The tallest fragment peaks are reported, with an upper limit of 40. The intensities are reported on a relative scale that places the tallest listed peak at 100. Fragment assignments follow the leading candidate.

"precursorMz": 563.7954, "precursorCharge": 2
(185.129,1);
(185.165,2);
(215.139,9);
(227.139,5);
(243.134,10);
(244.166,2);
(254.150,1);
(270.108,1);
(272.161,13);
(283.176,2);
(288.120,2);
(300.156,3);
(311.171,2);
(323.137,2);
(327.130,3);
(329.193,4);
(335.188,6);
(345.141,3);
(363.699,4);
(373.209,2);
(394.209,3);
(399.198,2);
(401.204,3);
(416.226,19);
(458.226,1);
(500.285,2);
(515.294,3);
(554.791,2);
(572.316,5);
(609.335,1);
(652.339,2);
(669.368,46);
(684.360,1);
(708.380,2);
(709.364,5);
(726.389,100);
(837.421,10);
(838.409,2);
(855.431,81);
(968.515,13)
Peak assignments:
329.19: y3
416.23: y4
515.29: y5
572.32: y6
669.37: y7
335.19: y7++
726.39: y8
363.70: y8++
968.52: y10
272.16: b3
401.20: b4
458.23: b5
399.20: y4-NH3
652.34: y7-NH3
708.38: y8-H2O
709.36: y8-NH3
838.41: y9-NH3
254.15: b3-H2O
244.17: a3
373.21: a4
554.79: precursor-H2O++
185.13: internal AI
215.14: internal IE-CO
243.13: internal IE
300.16: internal IEG
311.17: internal GPGV
Top hit: SAIEGPGVSGPR
How sure: very high, 99%
Other candidates: nothing close
Modifications: none | Precursor mass error: -1.4 ppm | Matched intensity: 69% | Backbone bonds with an ion: 8 of 11 | Protein match: Exonuclease SbcC (sbcC, Q8KDA7) | Protein positions: 1211-1222 | Precursor neutral mass: 1125.576 Da | Order not fixed by the main ion series: S1-A2, G10-R12

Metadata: Sample source (organism): Chlorobaculum tepidum TLS. The proteins underwent trypsin digestion. The technique used to fragment the peptides was HCD.